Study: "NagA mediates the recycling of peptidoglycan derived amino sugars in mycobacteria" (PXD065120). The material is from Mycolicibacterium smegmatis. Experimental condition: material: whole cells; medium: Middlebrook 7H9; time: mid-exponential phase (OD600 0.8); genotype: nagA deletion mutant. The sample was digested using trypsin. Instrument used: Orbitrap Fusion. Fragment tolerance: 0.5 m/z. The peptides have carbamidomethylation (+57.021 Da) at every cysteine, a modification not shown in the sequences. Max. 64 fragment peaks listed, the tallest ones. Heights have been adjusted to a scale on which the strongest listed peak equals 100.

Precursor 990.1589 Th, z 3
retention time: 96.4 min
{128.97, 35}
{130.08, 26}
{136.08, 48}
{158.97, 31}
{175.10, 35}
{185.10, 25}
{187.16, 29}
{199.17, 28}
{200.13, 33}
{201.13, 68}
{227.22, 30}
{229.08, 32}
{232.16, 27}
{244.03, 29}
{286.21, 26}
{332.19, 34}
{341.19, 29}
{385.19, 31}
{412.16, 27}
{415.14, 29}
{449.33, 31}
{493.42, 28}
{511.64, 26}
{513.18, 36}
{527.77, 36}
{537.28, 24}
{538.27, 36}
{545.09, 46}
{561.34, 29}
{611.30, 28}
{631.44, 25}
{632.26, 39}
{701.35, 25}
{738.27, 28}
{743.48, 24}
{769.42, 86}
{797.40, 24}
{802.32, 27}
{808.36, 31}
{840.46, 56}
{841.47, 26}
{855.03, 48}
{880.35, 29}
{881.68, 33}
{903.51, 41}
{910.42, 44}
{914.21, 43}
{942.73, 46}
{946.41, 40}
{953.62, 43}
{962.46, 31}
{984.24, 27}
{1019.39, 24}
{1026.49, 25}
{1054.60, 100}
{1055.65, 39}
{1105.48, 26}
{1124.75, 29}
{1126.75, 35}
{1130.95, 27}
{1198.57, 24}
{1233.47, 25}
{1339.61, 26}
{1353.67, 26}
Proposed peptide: VGLDGGPYALAAGPDGAM[+15.9949]WVTLAHSGEIAR, 0.90
Modified residues: oxidation on M18; Theoretical neutral mass: 2967.4549 Da; Measured neutral mass: 2967.455 Da; Order not fixed by the main ion series: V1-D4, G5-Y8, A9-A12, P14-D15, G16-M18, W19-V20, S25-A29
Explained peaks: y10 (1054.60), y7 (769.42), y8 (840.46), Y immonium (136.08), y18^2+ (942.73), y9 (953.62), y17^2+ (914.21), y6 (632.26), y10 13C (1055.65), y10^2+ (527.77), y1 (175.10), b4 (385.19), y15^2+ (808.36), W immonium (158.97), y3-H2O (341.19), prec-H2O^3+ (984.24), y8 13C (841.47), y22^2+ (1105.48), y12 (1339.61)